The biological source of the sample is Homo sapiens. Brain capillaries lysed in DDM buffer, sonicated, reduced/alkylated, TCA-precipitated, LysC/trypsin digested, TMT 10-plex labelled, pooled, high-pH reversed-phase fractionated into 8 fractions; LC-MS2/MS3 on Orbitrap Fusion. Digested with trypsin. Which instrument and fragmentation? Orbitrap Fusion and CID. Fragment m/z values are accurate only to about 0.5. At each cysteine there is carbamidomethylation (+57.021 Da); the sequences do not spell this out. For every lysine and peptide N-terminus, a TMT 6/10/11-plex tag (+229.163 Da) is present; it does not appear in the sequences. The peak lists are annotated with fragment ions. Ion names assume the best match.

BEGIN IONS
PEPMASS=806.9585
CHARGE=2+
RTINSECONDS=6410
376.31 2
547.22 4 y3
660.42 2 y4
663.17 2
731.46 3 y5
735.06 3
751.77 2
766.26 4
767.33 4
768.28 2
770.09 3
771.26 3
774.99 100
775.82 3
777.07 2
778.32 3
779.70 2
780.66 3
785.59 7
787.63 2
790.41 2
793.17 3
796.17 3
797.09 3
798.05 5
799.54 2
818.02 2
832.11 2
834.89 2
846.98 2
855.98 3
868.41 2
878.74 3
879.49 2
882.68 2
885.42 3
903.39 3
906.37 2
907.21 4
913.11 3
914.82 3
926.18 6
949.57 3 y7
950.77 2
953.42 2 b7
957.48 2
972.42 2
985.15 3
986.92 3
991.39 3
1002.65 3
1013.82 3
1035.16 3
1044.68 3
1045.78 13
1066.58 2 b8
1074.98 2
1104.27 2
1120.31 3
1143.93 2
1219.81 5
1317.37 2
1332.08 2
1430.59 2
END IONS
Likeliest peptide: SSIM[Oxidation]AFAIGNK
Conf.: 90%
Other contenders: none
PTMs: oxidation on M4 | Formula: C66[13C]8H123N15[15N]2O20S | Mass error: -2.2 ppm | Intensity explained: 6% | From protein: Collagen alpha-3(VI) chain (COL6A3, P12111) | Neutral mass: 1611.902 Da | Order taken from the database: S1-M4, A5-F6, G9-K11